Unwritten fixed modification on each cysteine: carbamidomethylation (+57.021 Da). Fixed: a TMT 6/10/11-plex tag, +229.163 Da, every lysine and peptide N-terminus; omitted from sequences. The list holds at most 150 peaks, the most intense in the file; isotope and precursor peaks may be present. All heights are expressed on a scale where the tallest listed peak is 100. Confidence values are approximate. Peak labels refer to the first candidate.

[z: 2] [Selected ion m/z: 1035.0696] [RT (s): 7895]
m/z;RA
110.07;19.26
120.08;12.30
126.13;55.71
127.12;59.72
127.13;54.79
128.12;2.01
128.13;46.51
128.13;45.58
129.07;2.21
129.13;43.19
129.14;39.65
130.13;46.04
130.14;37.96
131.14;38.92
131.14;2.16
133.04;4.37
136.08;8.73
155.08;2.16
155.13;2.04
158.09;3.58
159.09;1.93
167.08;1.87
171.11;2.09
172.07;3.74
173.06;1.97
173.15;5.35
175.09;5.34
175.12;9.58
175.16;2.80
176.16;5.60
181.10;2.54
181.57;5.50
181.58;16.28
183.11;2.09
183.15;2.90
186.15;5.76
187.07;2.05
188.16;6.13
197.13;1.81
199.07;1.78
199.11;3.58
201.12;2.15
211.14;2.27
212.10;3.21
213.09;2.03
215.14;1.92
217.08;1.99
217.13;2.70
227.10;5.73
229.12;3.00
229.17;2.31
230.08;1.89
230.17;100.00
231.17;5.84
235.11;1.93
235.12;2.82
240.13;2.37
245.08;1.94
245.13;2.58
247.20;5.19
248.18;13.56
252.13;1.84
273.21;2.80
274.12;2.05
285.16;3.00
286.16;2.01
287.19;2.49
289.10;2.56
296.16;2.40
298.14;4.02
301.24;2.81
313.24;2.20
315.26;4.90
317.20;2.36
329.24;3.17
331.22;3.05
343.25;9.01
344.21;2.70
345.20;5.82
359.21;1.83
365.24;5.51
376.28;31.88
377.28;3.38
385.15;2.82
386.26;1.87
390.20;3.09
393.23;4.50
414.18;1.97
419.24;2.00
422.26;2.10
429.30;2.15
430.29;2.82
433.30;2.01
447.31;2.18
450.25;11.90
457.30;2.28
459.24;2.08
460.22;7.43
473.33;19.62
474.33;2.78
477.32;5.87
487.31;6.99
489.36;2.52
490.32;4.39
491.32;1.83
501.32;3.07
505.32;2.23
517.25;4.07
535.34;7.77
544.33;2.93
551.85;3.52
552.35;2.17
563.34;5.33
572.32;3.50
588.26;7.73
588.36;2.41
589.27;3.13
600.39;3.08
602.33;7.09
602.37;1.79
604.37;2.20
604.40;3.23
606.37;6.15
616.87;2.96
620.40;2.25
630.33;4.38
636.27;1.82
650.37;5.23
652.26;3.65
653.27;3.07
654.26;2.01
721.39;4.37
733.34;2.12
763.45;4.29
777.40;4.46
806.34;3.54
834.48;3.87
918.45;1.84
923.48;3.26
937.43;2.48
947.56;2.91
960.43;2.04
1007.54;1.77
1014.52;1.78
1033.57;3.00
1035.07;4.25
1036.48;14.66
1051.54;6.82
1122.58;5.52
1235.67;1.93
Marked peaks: reporter ion = 126.13; reporter ion = 127.12; reporter ion = 127.13; reporter ion = 128.12; reporter ion = 128.13; reporter ion = 128.13; reporter ion = 129.13; reporter ion = 129.14; reporter ion = 130.13; reporter ion = 130.14; reporter ion = 131.14; reporter ion = 131.14; immonium C(cam) = 133.04; immonium Y = 136.08; intact tag = 230.17; intact tag isotope = 231.17; a(1) = 365.24; y(1) = 376.28; y(1) isotope = 377.28; b(1) = 393.23; a(2) = 422.26; b(2) = 450.25; y(2) = 477.32; a(3) = 535.34; b(3) = 563.34; y(3)-H2O = 588.36; y(3) = 606.37; b(4) = 650.37; y(4) = 721.39; b(5) = 763.45; y(5) = 834.48; b(6) = 923.48; y(6) = 947.56; precursor++ = 1035.07; b(7) = 1051.54; b(8) = 1122.58; b(9) = 1235.67
Candidate sequences:
#1 YGISLCQAILDETK (confidence 0.99)
Chemical formula: C86[13C]8H155N19[15N]2O28S; Monoisotopic mass: 2068.1280 Da; Bond coverage: 13 of 13; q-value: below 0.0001; Neutral mass: 2068.125 Da; Residues whose order the peaks leave open: none

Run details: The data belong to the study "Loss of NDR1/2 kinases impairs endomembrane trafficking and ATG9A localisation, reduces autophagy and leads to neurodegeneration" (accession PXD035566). Species sampled: Mus musculus. Sample details: strain: C57BL/6J background; material: hippocampus; time: postnatal day 20; extract: total proteome (phospho-enrichment flow-through), high-pH reversed-phase fraction; tmt mix: 5 control and 5 Ndr1/2 double knockout hippocampi; fraction: high-pH fraction 4. The enzyme used for digestion was trypsin. Fragmentation by HCD; spectra measured on Orbitrap Eclipse.